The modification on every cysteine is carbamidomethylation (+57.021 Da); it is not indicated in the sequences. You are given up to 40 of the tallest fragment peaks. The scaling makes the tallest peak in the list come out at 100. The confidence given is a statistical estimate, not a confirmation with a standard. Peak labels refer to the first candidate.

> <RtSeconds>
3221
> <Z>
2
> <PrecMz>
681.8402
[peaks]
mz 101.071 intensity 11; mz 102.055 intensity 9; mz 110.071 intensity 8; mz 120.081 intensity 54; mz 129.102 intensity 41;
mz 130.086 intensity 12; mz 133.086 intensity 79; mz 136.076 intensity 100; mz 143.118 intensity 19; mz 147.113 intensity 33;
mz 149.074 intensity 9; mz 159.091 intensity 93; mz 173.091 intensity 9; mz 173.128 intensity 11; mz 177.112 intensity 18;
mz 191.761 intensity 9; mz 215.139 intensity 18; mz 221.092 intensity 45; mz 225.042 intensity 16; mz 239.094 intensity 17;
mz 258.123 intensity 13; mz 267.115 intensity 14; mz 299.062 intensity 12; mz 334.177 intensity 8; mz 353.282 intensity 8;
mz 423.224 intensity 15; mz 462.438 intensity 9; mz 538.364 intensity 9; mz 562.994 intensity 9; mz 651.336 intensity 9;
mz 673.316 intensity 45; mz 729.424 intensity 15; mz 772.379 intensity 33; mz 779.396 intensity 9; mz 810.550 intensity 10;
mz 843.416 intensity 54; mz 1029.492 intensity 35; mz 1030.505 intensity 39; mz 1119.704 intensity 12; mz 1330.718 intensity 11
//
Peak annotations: {"136.076": "Imm-Y", "159.091": "Imm-W", "120.081": "Imm-F", "843.416": "y7", "221.092": "b2", "673.316": "y5", "129.102": "y1-18", "1029.492": "y8", "772.379": "y6", "147.113": "y1", "423.224": "y3", "258.123": "internal WA", "130.086": "y1-17", "102.055": "Imm-E", "334.177": "b3"}
Likeliest peptide: YGIWAVSYFEK - confident, 99%
Modified residues: none
Error: +0.2 ppm
Matched intensity: 60%
Cleavages seen: 7 of 10
Neutral mass: 1361.666 Da

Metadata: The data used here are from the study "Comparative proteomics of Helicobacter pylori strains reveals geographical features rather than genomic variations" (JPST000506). Conditions of this sample: organism: Helicobacter pylori. Enzymatic digestion was performed using trypsin.